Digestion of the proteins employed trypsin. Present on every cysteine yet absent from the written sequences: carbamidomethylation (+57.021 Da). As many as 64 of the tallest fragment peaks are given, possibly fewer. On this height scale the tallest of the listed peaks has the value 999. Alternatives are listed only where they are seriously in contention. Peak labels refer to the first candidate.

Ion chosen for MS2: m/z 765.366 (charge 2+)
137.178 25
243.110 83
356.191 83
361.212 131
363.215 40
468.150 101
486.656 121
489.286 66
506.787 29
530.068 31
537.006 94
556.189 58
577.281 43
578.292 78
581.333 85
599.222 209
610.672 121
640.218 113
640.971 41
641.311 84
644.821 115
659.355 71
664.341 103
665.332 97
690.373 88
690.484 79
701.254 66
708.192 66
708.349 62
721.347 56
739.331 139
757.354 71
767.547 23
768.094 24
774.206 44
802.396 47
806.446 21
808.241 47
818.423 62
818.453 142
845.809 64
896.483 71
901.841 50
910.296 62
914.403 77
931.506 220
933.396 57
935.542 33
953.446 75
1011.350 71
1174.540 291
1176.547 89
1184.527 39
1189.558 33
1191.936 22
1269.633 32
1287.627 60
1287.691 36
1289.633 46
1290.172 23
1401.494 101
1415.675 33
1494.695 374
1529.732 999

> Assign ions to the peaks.
b2 243.110; b3 356.191; y3 361.212; y5 577.281; b4 599.222; y6 690.373; y11++ 708.349; y7 818.423; y8 931.506; b7 953.446; y9 1174.540; y10-H2O 1269.633; y10 1287.627; y11 1415.675; prec 1529.732

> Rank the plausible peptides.
NQIY[Phospho]IQLSEVDK (confidence 99%)

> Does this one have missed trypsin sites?
No missed sites.